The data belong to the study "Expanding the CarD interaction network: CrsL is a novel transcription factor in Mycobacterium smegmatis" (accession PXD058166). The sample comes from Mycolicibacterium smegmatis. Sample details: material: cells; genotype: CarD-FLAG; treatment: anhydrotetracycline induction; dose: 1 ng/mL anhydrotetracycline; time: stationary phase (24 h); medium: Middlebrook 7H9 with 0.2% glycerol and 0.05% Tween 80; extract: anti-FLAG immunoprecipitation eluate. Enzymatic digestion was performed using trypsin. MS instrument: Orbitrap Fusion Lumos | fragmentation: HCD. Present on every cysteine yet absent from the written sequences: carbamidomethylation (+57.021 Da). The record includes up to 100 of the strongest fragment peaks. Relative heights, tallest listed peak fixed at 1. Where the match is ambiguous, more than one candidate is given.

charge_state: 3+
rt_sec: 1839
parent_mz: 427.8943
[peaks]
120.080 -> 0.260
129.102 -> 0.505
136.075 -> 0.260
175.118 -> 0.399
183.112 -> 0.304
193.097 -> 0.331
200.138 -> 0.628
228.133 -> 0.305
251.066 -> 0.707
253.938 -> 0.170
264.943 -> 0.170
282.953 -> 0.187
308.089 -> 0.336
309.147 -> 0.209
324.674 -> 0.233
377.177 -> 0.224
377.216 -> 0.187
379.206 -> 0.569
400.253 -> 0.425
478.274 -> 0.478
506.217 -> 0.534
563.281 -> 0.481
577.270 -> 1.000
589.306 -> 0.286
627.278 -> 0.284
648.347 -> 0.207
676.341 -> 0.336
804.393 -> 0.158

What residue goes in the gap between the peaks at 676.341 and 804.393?
Peak-to-peak difference 128.052; matches glutamine (Q), residue mass 128.059.

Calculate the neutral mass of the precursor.
(m/z − 1.00728) × 3 = 1280.661 Da.

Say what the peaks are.
F immonium at 120.080 | y1 at 175.118 | y3 at 379.206 | y4 at 478.274 | b5 at 577.270 | y5-NH3 at 589.306 | a6 at 648.347 | b6 at 676.341 | b7 at 804.393

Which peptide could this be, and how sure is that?
SRFGEVQVGFR
Confidence: 0.99